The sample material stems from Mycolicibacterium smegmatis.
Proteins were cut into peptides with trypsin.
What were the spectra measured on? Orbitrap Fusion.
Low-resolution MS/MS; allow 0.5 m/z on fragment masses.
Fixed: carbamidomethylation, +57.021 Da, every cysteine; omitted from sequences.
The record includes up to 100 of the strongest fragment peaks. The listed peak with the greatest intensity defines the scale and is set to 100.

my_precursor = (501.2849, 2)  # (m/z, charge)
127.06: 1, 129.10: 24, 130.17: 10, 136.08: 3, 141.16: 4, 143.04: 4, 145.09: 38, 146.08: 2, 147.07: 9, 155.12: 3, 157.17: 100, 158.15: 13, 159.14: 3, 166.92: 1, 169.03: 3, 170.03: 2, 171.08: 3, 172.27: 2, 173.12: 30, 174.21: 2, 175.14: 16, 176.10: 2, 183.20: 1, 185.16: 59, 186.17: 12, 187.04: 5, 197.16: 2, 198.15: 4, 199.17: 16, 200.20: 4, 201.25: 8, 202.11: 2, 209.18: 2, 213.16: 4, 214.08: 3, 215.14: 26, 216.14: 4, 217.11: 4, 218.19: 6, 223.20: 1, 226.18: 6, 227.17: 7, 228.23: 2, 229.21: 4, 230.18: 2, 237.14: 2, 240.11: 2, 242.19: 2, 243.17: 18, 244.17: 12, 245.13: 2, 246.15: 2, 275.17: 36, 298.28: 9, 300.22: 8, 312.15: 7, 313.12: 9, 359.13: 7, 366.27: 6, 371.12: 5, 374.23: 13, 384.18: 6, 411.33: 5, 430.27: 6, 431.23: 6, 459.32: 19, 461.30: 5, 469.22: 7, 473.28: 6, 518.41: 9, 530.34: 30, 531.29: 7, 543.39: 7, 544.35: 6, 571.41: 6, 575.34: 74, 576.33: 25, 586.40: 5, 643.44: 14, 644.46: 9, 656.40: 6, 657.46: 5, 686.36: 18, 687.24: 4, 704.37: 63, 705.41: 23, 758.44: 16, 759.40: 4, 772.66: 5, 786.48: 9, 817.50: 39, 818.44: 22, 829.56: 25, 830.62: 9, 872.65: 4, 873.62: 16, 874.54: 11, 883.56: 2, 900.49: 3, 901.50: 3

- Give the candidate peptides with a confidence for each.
  ALLEGGSVGAK (prob. 0.99)

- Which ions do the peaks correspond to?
  129.10 = y1-18; 147.07 = y1; 157.17 = a2; 185.16 = b2; 218.19 = y2; 275.17 = y3; 298.28 = b3; 374.23 = y4; 461.30 = y5; 518.41 = y6; 575.34 = y7; 576.33 = y7 13C; 686.36 = y8-18; 687.24 = y8-18 13C; 704.37 = y8; 705.41 = y8 13C; 817.50 = y9; 818.44 = y9 13C

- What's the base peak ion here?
  It is a2 at m/z 157.17: the first 2 residues (AL), charge 1+, minus CO.

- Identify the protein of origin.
  Uncharacterized protein (MSMEG_4306, A0R095), residues 84 to 94.

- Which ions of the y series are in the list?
  y1, y2, y3, y4, y5, y6, y7, y8 and y9.